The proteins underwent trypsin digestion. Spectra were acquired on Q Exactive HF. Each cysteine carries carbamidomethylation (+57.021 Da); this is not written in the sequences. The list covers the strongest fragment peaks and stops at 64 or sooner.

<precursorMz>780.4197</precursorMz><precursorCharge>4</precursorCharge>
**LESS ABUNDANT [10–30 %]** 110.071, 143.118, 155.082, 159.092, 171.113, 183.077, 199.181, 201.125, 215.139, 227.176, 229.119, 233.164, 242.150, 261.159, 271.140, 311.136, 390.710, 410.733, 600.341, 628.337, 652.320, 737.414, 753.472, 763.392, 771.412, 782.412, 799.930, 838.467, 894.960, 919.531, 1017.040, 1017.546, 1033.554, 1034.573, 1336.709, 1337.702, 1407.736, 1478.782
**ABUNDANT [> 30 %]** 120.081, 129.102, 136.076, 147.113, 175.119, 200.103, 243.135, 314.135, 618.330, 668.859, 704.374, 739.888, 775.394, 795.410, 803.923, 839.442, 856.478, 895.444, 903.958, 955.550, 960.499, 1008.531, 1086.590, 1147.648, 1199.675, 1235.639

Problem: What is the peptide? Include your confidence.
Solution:
* KLISPESTVMLLEAQAATGGIIDPHRNEK 0.99

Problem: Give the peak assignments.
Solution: {"147.113": "y1", "390.710": "y6++", "895.444": "y7", "1008.531": "y8", "1235.639": "y11", "618.330": "y11++", "1336.709": "y12", "668.859": "y12++", "1407.736": "y13", "704.374": "y13++", "1478.782": "y14", "739.888": "y14++", "803.923": "y15++", "839.442": "y16++", "903.958": "y17++", "960.499": "y18++", "1017.040": "y19++", "856.478": "b8", "955.550": "b9", "1086.590": "b10", "1199.675": "b11", "600.341": "b11++", "129.102": "y1-H2O", "763.392": "y6-NH3", "795.410": "y15-NH3++", "894.960": "y17-H2O++", "737.414": "b7-H2O", "838.467": "b8-H2O", "143.118": "int. GI-CO", "171.113": "int. GI", "199.181": "int. LI-CO", "200.103": "int. AQ", "201.125": "int. IS", "215.139": "int. LE-CO", "227.176": "int. LI", "229.119": "int. ID", "243.135": "int. LE", "271.140": "int. AQA", "314.135": "int. SPE", "110.071": "imm H", "1017.546": "y19++ iso1", "1337.702": "y12 iso1"}

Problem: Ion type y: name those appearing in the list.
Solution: y1, y6, y7, y8, y11, y12, y13, y14, y15, y16, y17, y18 and y19.